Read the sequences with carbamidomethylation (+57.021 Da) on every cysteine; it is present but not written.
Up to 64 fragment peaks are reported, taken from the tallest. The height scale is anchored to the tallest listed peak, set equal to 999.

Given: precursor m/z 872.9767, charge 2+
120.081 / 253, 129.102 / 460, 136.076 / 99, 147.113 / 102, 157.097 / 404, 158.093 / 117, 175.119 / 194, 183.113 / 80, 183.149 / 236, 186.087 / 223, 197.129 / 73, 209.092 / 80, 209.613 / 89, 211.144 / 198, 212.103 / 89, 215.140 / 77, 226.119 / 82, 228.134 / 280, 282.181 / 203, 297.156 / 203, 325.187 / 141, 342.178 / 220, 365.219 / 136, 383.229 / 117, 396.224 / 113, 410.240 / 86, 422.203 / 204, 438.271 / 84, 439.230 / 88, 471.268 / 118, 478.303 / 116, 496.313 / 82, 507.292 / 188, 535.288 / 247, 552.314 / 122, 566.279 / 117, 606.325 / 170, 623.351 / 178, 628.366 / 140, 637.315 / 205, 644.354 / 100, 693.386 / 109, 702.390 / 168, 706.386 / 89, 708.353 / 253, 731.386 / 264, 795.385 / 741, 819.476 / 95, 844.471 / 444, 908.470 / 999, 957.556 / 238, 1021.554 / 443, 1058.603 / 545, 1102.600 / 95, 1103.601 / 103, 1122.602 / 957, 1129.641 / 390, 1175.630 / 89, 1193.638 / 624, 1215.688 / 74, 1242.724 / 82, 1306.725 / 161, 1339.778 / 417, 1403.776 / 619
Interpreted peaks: 175.119 (y1+ +R) | 566.279 (y4+ +M[Oxidation]ML) | 637.315 (y5+ +A) | 708.353 (y6+ +A) | 795.385 (y7+ +S) | 908.470 (y8+ +L) | 1021.554 (y9+ +I) | 1122.602 (y10+ +T) | 1193.638 (y11+ +A) | 1306.725 (y12+ +L) | 1403.776 (y13+ +P) | 702.390 (y13++) | 844.471 (y16++ +VAN) | 157.097 (b2+ +GV) | 228.134 (b3+ +A) | 342.178 (b4+ +N) | 439.230 (b5+ +P) | 552.314 (b6+ +L) | 623.351 (b7+ +A) | 158.093 (y1-NH3+) | 644.354 (y6-CH4SO+) | 731.386 (y7-CH4SO+) | 957.556 (y9-CH4SO+) | 1058.603 (y10-CH4SO+) | 1129.641 (y11-CH4SO+) | 1175.630 (y11-H2O+) | 1242.724 (y12-CH4SO+) | 1339.778 (y13-CH4SO+) | 693.386 (y13-H2O++) | 422.203 (b5-NH3+) | 535.288 (b6-NH3+) | 606.325 (b7-NH3+) | 706.386 (b8-H2O+) | 819.476 (b9-H2O+) | 129.102 (a2+) | 183.149 (int PL-CO) | 186.087 (int AN) | 197.129 (int TI-H2O) | 211.144 (int PL) | 212.103 (int NP) | 215.140 (int TI) | 282.181 (int PLA) | 325.187 (int NPL) | 383.229 (int PLAT) | 396.224 (int ANPL) | 496.313 (int PLATI)
Ranked matches:
1) GVANPLATILSAAM[Oxidation]MLR - 55%
2) GVANPLATILSAAMM[Oxidation]LR - 45%
Positional isomers that this scan does not fully resolve.
Protein's organism: Cupriavidus necator
Precursor neutral mass: 1743.939 Da

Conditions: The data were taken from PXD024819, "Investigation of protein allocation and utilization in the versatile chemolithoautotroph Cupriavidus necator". The sample was taken from Cupriavidus necator H16. Experimental condition: strain: H16 (DSM 428); genome: GCA_000009285.2; material: whole cells; setting: chemostat steady state; medium: minimal medium, ammonium limitation (fructose carbon source); dilution rate: 0.25 per hour. Cleaved with trypsin. Instrument: Q Exactive HF; fragmentation: HCD.